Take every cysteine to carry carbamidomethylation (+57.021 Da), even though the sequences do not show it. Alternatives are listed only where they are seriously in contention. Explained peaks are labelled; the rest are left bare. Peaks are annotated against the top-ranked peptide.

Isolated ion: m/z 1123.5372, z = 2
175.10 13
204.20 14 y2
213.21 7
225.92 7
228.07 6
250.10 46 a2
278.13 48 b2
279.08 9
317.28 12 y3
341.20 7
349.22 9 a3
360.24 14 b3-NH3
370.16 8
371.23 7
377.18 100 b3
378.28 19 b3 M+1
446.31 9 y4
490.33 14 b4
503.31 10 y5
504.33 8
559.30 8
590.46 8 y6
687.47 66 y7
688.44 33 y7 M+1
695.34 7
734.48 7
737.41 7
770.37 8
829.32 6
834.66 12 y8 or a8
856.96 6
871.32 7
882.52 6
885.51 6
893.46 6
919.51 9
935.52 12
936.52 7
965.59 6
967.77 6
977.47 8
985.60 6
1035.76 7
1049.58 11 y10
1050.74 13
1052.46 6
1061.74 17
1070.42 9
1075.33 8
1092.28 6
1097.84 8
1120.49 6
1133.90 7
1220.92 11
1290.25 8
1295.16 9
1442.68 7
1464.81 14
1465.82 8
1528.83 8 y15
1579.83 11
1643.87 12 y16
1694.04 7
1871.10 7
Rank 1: NYVILDSGTSFNTM(ox)PSGELGK (confidence 0.99)
Elemental formula: C97H152N24O35S | Calculated monoisotopic mass: 2245.0573 Da | Precursor error: +1.1 ppm | Matched intensity: 55% | Backbone bonds with an ion: 12 of 20 | Species: Toxoplasma gondii | Observed mass: 2245.060 Da

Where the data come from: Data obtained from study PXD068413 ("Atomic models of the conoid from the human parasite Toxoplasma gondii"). Origin (species): Toxoplasma gondii. Digestion of the proteins employed trypsin. The mass spectrometer used for acquisition was Orbitrap Eclipse. Expect fragment mass errors of up to 0.5 m/z.